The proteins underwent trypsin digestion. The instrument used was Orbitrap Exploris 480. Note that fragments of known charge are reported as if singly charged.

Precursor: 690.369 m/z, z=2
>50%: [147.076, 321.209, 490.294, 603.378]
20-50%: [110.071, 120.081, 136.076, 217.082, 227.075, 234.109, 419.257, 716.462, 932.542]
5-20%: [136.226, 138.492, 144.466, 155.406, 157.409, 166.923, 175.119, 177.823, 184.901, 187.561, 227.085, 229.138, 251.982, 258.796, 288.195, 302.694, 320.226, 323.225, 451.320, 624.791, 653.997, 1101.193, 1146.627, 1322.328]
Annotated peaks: 147.076: y1; 217.082: y2-NH3; 234.109: y2; 419.257: b1; 490.294: b2; 603.378: b3; 716.462: b4; 932.542: b6; 1146.627: b8
Top candidate: [+304.2071]-NAILSEVDSQ
Chance of being right: 99%
PTMs: a TMTpro tag on the N-terminus; Theoretical neutral mass: 1378.7265 Da; Intensity explained: 50%; Bond coverage: 7 of 9; Specificity: one end was not made by the enzyme; Stretches of unproven order: S5-E6, V7-D8